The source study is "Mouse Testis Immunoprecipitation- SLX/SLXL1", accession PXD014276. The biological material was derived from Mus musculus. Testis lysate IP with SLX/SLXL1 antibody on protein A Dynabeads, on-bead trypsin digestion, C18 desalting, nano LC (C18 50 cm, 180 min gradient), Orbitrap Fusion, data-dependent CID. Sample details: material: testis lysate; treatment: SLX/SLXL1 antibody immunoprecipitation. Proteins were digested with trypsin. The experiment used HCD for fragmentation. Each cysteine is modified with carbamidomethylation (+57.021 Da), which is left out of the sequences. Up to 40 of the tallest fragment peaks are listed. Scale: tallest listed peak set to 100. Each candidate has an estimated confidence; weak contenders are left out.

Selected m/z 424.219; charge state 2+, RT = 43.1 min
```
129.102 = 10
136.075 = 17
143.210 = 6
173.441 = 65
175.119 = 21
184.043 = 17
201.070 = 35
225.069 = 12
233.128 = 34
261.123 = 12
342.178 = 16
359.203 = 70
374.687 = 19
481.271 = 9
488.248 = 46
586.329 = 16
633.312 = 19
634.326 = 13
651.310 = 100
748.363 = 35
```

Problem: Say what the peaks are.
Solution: {"175.119": "y1 +R", "359.203": "y3 +PS", "488.248": "y4 +E", "651.310": "y5 +Y", "748.363": "y6 +P", "374.687": "y6(2+)", "342.178": "b3-H2O", "233.128": "internal PY-CO", "261.123": "internal PY", "136.075": "Y immonium"}

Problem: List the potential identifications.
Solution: VPYEPSR
Confidence: near certain, 99%

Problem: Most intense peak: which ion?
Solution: m/z: 651.310 | Ion: y5 | Description: the last 5 residues (YEPSR), charge 1+

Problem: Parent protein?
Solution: Rab11 family-interacting protein 2 (Rab11fip2, G3XA57), residues 498 to 504.